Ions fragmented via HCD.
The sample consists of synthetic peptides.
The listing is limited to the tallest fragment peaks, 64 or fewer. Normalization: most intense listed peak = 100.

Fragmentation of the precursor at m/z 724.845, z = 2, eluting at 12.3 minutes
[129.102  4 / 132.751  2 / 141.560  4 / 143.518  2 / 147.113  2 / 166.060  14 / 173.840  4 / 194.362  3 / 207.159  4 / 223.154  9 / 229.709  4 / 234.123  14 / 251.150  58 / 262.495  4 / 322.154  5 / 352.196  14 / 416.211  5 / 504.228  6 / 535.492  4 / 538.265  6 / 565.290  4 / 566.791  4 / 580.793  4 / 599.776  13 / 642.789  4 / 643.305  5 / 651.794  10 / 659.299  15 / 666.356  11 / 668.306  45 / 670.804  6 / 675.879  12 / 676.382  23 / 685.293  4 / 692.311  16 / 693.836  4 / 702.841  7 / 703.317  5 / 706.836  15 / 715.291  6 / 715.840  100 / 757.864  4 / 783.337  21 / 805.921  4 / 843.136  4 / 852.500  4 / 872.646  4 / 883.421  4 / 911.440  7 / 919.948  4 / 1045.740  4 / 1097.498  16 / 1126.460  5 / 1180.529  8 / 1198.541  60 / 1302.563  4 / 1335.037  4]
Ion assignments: 147.113 (y1 +K) | 783.337 (y6) | 911.440 (y7 +K) | 1097.498 (y9 +GE) | 1198.541 (y10 +T) | 599.776 (y10++) | 668.306 (y11++ +H) | 251.150 (b2 +IH) | 352.196 (b3 +T) | 538.265 (b5 +GE) | 666.356 (b6 +K) | 1302.563 (b11) | 651.794 (b11++) | 129.102 (y1-H2O) | 1180.529 (y10-H2O) | 659.299 (y11-H2O++) | 642.789 (b11-H2O++) | 223.154 (a2) | 715.840 (precursor-H2O++)
Proposed peptides: {"IHTGEKPYTC[Carbamidomethyl]DK": "99%"}
Explained intensity: 64%
Cleavages seen: 6 of 11